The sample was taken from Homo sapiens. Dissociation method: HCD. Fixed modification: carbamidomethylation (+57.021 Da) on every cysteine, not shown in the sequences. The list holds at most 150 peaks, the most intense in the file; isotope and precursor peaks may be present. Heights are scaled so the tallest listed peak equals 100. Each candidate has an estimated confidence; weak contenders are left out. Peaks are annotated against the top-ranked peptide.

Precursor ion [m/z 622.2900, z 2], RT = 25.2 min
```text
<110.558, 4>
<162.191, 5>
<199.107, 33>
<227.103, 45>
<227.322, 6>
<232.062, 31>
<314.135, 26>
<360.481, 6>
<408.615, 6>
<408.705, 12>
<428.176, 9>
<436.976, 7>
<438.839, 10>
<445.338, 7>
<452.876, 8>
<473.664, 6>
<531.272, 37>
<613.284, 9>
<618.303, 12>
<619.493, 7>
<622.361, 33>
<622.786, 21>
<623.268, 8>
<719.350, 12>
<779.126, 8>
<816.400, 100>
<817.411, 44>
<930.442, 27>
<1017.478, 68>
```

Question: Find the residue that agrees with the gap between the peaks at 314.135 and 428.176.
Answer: The residue mass of asparagine (N) is 114.043, which matches the gap of 114.041.

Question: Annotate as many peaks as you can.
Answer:
mz,ion
199.107,a2+
227.103,b2+
314.135,b3+
408.705,y8++
428.176,b4+
531.272,y5+
613.284,precursor-H2O++
618.303,y6+
719.350,y7+
816.400,y8+
817.411,y8+ isotope
930.442,y9+
1017.478,y10+

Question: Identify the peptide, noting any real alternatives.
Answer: PESNPTSPMAGR
Chance of being right: 99%

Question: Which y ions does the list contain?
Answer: y5, y6, y7, y8, y9 and y10.

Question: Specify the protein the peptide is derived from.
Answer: La-related protein 6 (LARP6, Q9BRS8), residues 342 to 353.

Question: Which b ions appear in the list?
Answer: b2, b3 and b4.

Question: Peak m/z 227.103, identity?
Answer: What appears at m/z 227.103 is b2+, namely the first 2 residues (PE), charge 1+.